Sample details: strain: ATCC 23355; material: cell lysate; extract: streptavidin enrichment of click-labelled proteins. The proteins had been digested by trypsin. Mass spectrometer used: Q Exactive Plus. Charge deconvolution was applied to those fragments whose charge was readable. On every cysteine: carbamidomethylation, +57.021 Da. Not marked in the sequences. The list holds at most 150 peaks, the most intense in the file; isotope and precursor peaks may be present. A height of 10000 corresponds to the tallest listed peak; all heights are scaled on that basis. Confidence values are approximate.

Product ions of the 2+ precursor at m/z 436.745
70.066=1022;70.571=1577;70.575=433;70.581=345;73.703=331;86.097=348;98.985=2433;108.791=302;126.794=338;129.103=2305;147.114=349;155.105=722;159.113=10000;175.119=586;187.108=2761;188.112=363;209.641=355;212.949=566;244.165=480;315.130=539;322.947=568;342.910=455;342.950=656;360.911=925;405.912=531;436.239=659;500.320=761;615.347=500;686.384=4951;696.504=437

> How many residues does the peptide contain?
The peptide has 8 residues.

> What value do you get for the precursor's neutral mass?
In daltons, 871.475, from (m/z − 1.00728) × 2.

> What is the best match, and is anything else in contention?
{"SVADQKPK": "99%"}

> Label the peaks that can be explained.
147.11 y1; 244.17 y2; 500.32 y4; 615.35 y5; 686.38 y6; 187.11 b2; 129.10 y1-H2O; 159.11 a2; 315.13 int ADQ; 70.07 imm P; 188.11 b2 M+1

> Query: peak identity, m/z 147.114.
The peak at m/z 147.114 is assigned to y1, which represents the last residue (K), charge 1+.

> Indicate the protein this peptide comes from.
D-cysteine desulfhydrase (dcyD, A0AAW6NUL9), residues 223 to 230.